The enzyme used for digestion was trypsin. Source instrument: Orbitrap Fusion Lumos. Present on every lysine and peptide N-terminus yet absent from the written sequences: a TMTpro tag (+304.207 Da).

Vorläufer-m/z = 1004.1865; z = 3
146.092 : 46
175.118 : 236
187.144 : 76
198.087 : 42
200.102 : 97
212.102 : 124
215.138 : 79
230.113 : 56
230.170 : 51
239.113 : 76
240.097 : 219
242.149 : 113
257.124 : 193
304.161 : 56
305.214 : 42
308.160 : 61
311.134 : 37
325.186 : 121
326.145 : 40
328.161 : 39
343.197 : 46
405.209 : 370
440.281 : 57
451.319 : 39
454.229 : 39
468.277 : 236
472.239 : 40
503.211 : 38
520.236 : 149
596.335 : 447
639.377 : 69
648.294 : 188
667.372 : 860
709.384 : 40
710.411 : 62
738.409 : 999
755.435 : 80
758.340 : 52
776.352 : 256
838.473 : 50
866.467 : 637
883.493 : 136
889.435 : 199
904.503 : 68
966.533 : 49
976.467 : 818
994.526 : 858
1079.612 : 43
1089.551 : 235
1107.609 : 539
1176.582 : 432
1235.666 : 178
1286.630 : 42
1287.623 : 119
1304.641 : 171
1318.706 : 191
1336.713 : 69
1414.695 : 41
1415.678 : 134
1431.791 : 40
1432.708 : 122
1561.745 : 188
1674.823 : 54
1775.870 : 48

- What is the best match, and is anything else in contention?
  1. YQAAQQLQTLEQQSISLQQDTER 99%

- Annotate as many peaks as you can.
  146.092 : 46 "?"
175.118 : 236 "y1"
187.144 : 76 "internal TL-28"
198.087 : 42 "?"
200.102 : 97 "internal QA"
212.102 : 124 "internal QT-18"
215.138 : 79 "internal TL"
230.113 : 56 "internal QT"
230.170 : 51 "?"
239.113 : 76 "?"
240.097 : 219 "?"
242.149 : 113 "internal QL"
257.124 : 193 "internal QQ"
304.161 : 56 "y2"
305.214 : 42 "whole tag"
308.160 : 61 "?"
311.134 : 37 "?"
325.186 : 121 "internal LQT-18"
326.145 : 40 "?"
328.161 : 39 "internal AQQ"
343.197 : 46 "internal LQT"
405.209 : 370 "y3"
440.281 : 57 "a1"
451.319 : 39 "?"
454.229 : 39 "?"
468.277 : 236 "b1"
472.239 : 40 "internal QTLE"
503.211 : 38 "y4-17"
520.236 : 149 "y4"
596.335 : 447 "b2"
639.377 : 69 "a3"
648.294 : 188 "y5"
667.372 : 860 "b3"
709.384 : 40 "?"
710.411 : 62 "a4"
738.409 : 999 "b4"
755.435 : 80 "?"
758.340 : 52 "y6-18"
776.352 : 256 "y6"
838.473 : 50 "a5"
866.467 : 637 "b5"
883.493 : 136 "?"
889.435 : 199 "y7"
904.503 : 68 "?"
966.533 : 49 "a6"
976.467 : 818 "y8"
994.526 : 858 "b6"
1079.612 : 43 "a7"
1089.551 : 235 "y9"
1107.609 : 539 "b7"
1176.582 : 432 "y10"
1235.666 : 178 "b8"
1286.630 : 42 "y11-18"
1287.623 : 119 "y11-17"
1304.641 : 171 "y11"
1318.706 : 191 "b9-18"
1336.713 : 69 "b9"
1414.695 : 41 "y12-18"
1415.678 : 134 "y12-17"
1431.791 : 40 "b10-18"
1432.708 : 122 "y12"
1561.745 : 188 "y13"
1674.823 : 54 "y14"
1775.870 : 48 "y15"

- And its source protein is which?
  Laminin subunit alpha-5 (Lama5, Q61001), residues 2229 to 2251; number of other genes with the same peptide: 1.

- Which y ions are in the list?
  y1, y2, y3, y4, y5, y6, y7, y8, y9, y10, y11, y12, y13, y14 and y15.